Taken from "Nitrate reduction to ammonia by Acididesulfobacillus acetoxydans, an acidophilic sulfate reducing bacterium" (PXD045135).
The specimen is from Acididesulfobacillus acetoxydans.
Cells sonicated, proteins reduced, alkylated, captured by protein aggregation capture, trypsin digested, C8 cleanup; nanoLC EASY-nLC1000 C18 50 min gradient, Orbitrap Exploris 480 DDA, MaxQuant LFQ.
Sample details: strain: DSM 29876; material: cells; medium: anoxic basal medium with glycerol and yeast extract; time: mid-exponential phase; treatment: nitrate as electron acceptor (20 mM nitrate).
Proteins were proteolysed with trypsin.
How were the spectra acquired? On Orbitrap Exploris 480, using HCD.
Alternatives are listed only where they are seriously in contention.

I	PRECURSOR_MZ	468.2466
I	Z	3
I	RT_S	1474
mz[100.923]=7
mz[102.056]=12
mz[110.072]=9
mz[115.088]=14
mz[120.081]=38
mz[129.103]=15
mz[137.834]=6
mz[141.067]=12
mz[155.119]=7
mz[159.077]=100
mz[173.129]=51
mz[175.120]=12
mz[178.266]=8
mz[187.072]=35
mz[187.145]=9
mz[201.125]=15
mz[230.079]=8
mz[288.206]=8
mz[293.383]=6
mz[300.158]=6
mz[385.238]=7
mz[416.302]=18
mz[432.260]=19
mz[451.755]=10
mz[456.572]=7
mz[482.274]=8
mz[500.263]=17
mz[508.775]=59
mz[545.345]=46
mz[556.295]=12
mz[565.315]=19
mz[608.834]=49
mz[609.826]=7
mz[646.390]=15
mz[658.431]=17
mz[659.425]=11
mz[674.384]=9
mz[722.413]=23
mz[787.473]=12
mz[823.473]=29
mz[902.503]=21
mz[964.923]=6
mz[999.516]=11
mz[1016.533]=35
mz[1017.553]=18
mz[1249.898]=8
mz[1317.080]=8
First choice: DASINDEIEKLR (confidence 99%)
PTMs: none
Molecular formula: C58H99N17O23
Calculated mass: 1401.7100 Da
Share of listed intensity explained: 64%
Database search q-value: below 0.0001
Precursor neutral mass: 1401.718 Da
Stretches of unproven order: D1-A2
Matched peaks:
175.12 y1
288.21 y2
416.30 y3
545.35 y4
658.43 y5
787.47 y6
902.50 y7
451.76 y7^2
1016.53 y8
508.78 y8^2
565.32 y9^2
608.83 y10^2
187.07 b2
385.24 y6-H2O^2
999.52 y8-NH3
500.26 y8-NH3^2
159.08 a2
173.13 int. SI-CO
201.13 int. SI
230.08 int. ND
102.06 imm E